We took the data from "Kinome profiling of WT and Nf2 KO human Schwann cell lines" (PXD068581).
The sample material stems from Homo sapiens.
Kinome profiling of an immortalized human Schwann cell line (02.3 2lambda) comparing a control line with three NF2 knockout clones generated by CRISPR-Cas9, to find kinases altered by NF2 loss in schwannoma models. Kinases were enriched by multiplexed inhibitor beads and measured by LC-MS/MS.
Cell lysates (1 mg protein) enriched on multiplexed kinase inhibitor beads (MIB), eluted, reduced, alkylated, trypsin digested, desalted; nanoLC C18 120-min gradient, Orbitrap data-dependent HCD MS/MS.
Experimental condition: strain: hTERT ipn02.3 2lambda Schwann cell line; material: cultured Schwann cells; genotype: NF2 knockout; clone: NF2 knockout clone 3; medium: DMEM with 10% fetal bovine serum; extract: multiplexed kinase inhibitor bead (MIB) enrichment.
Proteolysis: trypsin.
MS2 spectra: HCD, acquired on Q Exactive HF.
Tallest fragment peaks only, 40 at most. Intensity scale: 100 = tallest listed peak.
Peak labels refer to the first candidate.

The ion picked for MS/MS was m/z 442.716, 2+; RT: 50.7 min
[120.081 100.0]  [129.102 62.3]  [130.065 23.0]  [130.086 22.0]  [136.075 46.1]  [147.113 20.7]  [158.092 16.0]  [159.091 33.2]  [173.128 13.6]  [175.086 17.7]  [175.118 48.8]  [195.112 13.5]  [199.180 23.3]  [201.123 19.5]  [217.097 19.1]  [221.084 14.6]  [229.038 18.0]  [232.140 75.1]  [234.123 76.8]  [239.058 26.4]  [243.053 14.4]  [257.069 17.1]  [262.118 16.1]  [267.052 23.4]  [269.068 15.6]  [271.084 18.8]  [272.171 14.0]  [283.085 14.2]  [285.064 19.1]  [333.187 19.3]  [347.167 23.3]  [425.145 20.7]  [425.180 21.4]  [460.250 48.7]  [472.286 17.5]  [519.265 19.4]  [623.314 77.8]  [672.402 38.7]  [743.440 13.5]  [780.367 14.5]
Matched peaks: 175.12 [y1+ +R], 232.14 [y2+ +G], 347.17 [y3+ +D], 460.25 [y4+ +L], 623.31 [y5+ +Y], 262.12 [b2+ +NF], 425.18 [b3+ +Y], 158.09 [y1-NH3+], 234.12 [a2+], 120.08 [imm F], 136.08 [imm Y]
Interpretation: NFYLDGR, firm
Modified residues: none
Elemental formula: C40H57N11O12
Theoretical neutral mass: 883.4188 Da
Share of listed intensity explained: 48%
Bond coverage: 5 of 6
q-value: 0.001
Organism: Homo sapiens
Neutral mass: 883.417 Da
Order not shown by the fragments: N1-F2